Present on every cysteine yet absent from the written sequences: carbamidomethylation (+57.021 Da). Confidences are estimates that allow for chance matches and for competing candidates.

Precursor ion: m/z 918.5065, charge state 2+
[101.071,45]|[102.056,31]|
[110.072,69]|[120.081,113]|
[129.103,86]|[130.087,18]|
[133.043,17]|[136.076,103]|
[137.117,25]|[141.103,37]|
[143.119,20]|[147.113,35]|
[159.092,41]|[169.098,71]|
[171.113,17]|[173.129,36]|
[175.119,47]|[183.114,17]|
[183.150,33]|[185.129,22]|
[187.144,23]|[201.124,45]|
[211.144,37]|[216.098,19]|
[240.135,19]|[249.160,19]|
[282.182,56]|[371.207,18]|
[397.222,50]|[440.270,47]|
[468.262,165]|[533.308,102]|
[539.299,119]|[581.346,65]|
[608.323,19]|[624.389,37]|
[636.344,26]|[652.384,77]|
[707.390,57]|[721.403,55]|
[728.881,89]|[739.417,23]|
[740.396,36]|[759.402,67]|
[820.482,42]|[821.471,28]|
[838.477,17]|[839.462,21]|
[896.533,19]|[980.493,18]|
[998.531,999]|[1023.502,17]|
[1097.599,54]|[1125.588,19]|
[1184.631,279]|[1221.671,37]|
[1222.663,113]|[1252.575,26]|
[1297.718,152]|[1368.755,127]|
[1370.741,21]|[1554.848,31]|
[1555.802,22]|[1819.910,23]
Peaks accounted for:
185.129  y1+ +R(+10)
533.308  y5+
759.402  y7+ +PE
998.531  y10+ +PAA
1097.599  y11+ +V
1184.631  y12+ +S
1297.718  y13+ +L
1368.755  y14+ +A
169.098  b2+ +AP
282.182  b3+ +L
468.262  b4+ +W
539.299  b5+ +A
652.384  b6+ +L
739.417  b7+ +S
838.477  b8+ +V
1554.848  b16+
721.403  b7-H2O+
141.103  a2+
440.270  a4+
624.389  a6+
173.129  internal LS-CO
183.114  internal LS-H2O
183.150  internal PL-CO
201.124  internal LS
211.144  internal PL
240.135  internal PAA
371.207  internal LWA
397.222  internal PLW
581.346  internal PLWAL
102.056  imm. E
159.092  imm. W
Shortlist:
1. APLWALSVPAAPEPGPPR(+10): very high
Theoretical neutral mass: 1834.9969 Da
Mass error: +0.8 ppm
Explained intensity: 69%
Bonds covered: 11 of 17
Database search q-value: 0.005
Residues whose order the peaks leave open: A1-P2, P9-A11, P12-E13, P14-P16

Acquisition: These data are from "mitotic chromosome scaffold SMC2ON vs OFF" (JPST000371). Organism of origin: Gallus gallus. Sample details: material: mitotic chromosome scaffold; silac mix: SMC2 on versus SMC2 off. Proteins were cut into peptides with trypsin. Mass spectrometer: LTQ Orbitrap Velos.